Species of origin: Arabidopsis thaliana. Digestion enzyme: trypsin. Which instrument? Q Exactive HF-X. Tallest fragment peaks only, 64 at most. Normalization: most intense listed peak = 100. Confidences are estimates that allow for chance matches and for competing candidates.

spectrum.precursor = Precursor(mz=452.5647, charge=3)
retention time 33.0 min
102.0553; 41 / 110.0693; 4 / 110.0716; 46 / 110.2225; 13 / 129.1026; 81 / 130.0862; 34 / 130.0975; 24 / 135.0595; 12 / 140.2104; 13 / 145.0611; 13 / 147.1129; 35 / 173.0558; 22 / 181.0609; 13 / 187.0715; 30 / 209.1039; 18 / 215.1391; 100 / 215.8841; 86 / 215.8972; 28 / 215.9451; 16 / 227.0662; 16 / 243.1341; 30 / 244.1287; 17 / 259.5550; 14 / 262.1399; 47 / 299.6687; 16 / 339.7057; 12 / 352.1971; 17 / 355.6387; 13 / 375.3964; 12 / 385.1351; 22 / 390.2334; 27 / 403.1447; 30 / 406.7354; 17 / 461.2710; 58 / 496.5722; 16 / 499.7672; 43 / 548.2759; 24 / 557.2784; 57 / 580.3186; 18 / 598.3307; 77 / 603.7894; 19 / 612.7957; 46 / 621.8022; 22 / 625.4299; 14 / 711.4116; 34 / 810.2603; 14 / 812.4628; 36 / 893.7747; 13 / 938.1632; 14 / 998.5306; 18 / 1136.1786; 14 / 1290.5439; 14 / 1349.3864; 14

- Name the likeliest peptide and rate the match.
  LEDGETIHAKDK (confident)

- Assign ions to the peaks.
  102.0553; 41 imm(E) / 110.0693; 4 ? / 110.0716; 46 imm(H) / 110.2225; 13 ? / 129.1026; 81 y1-H2O / 130.0862; 34 y1-NH3 / 130.0975; 24 ? / 135.0595; 12 ? / 140.2104; 13 ? / 145.0611; 13 int. DG-CO / 147.1129; 35 y1 / 173.0558; 22 int. DG / 181.0609; 13 ? / 187.0715; 30 int. GE / 209.1039; 18 int. HA / 215.1391; 100 a2 / 215.8841; 86 ? / 215.8972; 28 ? / 215.9451; 16 ? / 227.0662; 16 ? / 243.1341; 30 b2 / 244.1287; 17 y2-H2O / 259.5550; 14 ? / 262.1399; 47 y2 / 299.6687; 16 y5++ / 339.7057; 12 ? / 352.1971; 17 int. TIH / 355.6387; 13 ? / 375.3964; 12 ? / 385.1351; 22 ? / 390.2334; 27 y3 / 403.1447; 30 int. DGET / 406.7354; 17 y7++ / 461.2710; 58 y4 / 496.5722; 16 ? / 499.7672; 43 y9++ / 548.2759; 24 y10-H2O++ / 557.2784; 57 y10++ / 580.3186; 18 y5-H2O / 598.3307; 77 y5 / 603.7894; 19 ? / 612.7957; 46 y11-H2O++ / 621.8022; 22 y11++ / 625.4299; 14 ? / 711.4116; 34 y6 / 810.2603; 14 ? / 812.4628; 36 y7 / 893.7747; 13 ? / 938.1632; 14 ? / 998.5306; 18 y9 / 1136.1786; 14 ? / 1290.5439; 14 ? / 1349.3864; 14 ?